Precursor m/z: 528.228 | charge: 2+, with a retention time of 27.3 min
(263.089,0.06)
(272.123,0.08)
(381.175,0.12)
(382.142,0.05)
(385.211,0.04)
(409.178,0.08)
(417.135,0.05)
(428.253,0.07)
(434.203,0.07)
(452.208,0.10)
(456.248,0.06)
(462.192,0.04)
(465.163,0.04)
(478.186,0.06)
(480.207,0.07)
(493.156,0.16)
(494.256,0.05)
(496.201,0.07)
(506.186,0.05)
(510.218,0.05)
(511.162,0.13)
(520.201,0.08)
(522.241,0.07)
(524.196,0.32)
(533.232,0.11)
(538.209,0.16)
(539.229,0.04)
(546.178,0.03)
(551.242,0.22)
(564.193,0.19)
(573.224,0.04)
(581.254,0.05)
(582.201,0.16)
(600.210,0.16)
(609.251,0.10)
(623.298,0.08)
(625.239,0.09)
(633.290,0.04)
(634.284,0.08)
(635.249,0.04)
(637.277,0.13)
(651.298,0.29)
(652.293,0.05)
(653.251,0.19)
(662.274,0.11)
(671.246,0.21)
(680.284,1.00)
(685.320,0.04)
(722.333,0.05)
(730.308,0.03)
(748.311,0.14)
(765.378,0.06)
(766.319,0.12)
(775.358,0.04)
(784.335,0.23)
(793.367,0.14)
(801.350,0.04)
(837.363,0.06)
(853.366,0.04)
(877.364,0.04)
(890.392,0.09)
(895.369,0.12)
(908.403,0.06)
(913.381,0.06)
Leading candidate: AAELAAELDE with an aluminium ion in place of three protons (+23.958 Da); the site is not settled
P(correct): 90%
Fragment matches: 680.284: b7, 784.335: y7, 671.246: y6, 653.251: y6-H2O, 600.210: y5, 582.201: y5-H2O, 793.367: b8, 511.162: y4-H2O, 766.319: y7-H2O, 895.369: y8-H2O, 662.274: b7-H2O, 890.392: b9-H2O, 272.123: b3, 428.253: a5, 913.381: y8, 456.248: b5, 263.089: y2, 908.403: b9, 765.378: a8, 652.293: a7, 775.358: b8-H2O, 385.211: b4

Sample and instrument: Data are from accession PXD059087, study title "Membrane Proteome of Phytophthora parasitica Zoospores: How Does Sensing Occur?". The material is from Phytophthora nicotianae. Sample details: material: zoospore flagella membrane fraction; time: zoospore stage; medium: V8 liquid medium, then 2% water agar for 7 days, zoospores released in water; extract: membrane-enriched (Mem-PER), SDS-PAGE gel band in-gel tryptic digest. The proteins were cleaved with trypsin. The mass spectrometer used for acquisition was timsTOF Pro.